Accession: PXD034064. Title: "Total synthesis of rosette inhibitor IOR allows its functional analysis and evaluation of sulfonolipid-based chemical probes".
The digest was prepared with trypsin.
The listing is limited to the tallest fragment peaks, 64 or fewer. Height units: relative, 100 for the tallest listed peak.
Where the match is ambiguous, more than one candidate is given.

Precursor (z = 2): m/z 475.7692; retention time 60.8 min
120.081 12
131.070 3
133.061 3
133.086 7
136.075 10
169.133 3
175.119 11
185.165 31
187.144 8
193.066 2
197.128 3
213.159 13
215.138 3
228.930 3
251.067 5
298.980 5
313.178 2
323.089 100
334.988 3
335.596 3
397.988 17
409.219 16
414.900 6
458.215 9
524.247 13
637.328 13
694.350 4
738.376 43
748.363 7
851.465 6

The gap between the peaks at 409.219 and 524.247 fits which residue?
gap=115.028; residue=aspartate (D); residue mass=115.027

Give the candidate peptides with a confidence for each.
VLTLDSFR (prob. 99%)

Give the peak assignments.
175.119 y1, 409.219 y3, 524.247 y4, 637.328 y5, 738.376 y6, 851.465 y7, 213.159 b2, 185.165 a2, 187.144 int(LT-28), 197.128 int(LT-18), 215.138 int(LT), 120.081 imm(F)

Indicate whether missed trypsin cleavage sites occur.
There are none.